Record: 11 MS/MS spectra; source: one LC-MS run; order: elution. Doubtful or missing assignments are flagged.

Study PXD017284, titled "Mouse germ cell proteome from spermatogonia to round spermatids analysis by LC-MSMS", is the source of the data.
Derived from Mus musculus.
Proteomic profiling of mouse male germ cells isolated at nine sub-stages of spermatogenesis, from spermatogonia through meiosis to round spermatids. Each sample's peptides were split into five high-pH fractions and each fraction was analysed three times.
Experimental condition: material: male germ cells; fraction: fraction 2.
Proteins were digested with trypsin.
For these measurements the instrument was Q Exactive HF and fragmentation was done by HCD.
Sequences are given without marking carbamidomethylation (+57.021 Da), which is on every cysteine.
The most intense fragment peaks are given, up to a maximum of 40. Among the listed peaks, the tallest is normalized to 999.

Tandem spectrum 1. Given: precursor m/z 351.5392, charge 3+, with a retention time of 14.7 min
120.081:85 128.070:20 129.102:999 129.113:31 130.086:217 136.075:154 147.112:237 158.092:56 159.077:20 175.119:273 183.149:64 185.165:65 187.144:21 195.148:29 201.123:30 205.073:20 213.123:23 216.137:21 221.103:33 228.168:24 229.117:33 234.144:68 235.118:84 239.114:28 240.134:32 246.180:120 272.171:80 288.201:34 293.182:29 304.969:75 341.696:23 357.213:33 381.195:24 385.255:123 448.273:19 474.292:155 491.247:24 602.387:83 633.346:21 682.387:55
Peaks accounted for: -
Matches: none found

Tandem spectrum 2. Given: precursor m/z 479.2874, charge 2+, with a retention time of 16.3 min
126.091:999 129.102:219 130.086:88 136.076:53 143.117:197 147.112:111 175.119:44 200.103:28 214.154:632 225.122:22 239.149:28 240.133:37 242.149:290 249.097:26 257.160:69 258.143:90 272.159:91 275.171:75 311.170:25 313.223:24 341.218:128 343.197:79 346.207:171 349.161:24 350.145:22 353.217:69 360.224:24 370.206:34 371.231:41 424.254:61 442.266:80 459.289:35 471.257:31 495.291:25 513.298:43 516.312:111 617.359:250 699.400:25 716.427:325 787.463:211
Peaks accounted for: y1 = 147.112 | y2 = 275.171 | y3 = 346.207 | y4 = 459.289 | y6 = 716.427 | b2 = 242.149 | y1-H2O = 129.102 | y1-NH3 = 130.086 | y2-H2O = 257.160 | y2-NH3 = 258.143 | y4-NH3 = 442.266 | y6-NH3 = 699.400 | b2-NH3 = 225.122 | b3-NH3 = 353.217 | a2 = 214.154 | int. AQ = 200.103
Matches: {"QIKELAQK": 0.25, "QIKELQAK": 0.25, "WRRIAQK": 0.20}

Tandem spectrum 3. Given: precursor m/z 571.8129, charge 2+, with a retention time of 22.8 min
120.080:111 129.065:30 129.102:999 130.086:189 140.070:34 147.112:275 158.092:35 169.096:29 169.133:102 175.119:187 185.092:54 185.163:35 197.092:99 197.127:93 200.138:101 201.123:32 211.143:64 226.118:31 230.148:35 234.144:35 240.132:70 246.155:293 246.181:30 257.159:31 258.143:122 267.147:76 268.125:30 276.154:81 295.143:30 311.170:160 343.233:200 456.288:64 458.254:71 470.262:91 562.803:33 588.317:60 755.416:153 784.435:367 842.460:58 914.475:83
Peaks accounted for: y1 = 147.112 | y2 = 246.181 | y3 = 343.233 | y5 = 588.317 | y7 = 784.435 | y1-H2O = 129.102 | y1-NH3 = 130.086 | prec-H2O++ = 562.803 | int. PVN = 311.170
Matches: {"ETKPVNMPVK": 0.85}

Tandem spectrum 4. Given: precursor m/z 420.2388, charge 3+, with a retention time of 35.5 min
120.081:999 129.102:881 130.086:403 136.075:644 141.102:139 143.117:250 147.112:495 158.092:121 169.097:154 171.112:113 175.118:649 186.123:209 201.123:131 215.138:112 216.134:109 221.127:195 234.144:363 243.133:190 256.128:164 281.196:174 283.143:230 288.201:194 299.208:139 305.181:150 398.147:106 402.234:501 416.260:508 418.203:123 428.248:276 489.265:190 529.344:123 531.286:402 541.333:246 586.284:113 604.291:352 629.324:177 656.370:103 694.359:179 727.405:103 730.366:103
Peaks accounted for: y1 = 147.112 | y2 = 234.144 | y3 = 305.181 | y4 = 402.234 | y5 = 489.265 | y6 = 604.291 | b2 = 186.123 | b3 = 299.208 | b4 = 428.248 | b5 = 541.333 | y1-H2O = 129.102 | y1-NH3 = 130.086 | y2-H2O = 216.134 | y6-H2O = 586.284 | b2-NH3 = 169.097 | b3-H2O = 281.196 | b3-H2O++ = 141.102 | int. SPA = 256.128
Matches: {"GKIEILDSPASK with an M+1 precursor": 0.90}

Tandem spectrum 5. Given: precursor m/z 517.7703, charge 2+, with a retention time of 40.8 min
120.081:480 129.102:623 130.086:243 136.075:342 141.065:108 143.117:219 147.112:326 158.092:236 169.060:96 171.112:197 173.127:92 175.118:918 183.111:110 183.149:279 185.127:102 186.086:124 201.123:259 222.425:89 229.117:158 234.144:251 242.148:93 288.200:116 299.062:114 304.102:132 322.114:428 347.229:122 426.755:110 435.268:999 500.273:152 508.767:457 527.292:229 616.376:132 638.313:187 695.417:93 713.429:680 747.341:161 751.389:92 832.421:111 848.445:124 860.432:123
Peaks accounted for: -
Matches: unknown

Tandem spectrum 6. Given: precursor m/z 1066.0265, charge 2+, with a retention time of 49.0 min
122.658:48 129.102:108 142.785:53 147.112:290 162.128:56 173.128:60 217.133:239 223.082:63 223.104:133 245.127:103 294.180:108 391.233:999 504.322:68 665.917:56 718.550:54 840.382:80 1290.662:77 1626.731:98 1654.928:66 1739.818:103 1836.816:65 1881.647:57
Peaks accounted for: -
Matches: unidentified

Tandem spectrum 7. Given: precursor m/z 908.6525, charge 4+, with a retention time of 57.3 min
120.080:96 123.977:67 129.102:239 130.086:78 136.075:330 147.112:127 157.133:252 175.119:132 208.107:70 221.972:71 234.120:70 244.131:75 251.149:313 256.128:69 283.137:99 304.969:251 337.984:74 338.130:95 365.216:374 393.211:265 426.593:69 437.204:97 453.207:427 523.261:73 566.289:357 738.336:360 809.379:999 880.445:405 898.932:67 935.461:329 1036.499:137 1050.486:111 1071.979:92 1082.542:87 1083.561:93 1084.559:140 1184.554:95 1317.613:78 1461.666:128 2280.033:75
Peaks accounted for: -
Matches: no reliable match

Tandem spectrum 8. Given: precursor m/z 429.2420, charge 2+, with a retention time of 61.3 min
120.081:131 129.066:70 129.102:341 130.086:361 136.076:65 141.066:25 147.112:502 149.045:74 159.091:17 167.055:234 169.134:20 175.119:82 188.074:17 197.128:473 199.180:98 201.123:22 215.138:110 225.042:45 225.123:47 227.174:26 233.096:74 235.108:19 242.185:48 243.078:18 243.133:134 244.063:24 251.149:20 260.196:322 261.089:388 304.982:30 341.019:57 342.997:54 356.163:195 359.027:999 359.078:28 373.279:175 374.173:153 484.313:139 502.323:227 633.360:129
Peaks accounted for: -
Matches: no reliable match

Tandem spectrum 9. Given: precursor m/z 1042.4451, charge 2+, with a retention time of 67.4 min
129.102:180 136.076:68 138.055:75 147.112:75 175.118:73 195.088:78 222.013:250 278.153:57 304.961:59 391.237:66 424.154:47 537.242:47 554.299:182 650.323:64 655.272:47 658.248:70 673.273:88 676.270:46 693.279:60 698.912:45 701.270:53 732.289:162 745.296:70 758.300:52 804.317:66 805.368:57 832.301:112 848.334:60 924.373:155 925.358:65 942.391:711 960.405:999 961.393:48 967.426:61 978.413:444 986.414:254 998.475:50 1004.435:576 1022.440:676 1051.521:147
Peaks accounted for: -
Matches: unassigned

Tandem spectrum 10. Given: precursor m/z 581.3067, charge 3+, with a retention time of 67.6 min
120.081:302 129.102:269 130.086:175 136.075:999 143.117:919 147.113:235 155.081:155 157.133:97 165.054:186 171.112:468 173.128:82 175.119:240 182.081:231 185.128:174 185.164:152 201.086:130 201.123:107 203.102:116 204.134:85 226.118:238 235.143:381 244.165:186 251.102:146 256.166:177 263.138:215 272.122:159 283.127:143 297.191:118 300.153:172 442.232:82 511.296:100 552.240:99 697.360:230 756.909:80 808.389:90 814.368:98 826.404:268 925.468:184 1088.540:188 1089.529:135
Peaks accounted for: -
Matches: unassigned

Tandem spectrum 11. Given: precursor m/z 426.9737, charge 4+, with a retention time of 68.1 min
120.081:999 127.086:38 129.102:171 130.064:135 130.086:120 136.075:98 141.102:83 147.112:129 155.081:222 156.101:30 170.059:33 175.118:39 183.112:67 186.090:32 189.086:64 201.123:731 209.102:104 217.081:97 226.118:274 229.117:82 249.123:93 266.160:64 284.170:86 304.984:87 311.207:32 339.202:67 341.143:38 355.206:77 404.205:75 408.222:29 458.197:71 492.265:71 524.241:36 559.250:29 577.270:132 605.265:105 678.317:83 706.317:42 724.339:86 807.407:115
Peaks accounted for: -
Matches: no reliable match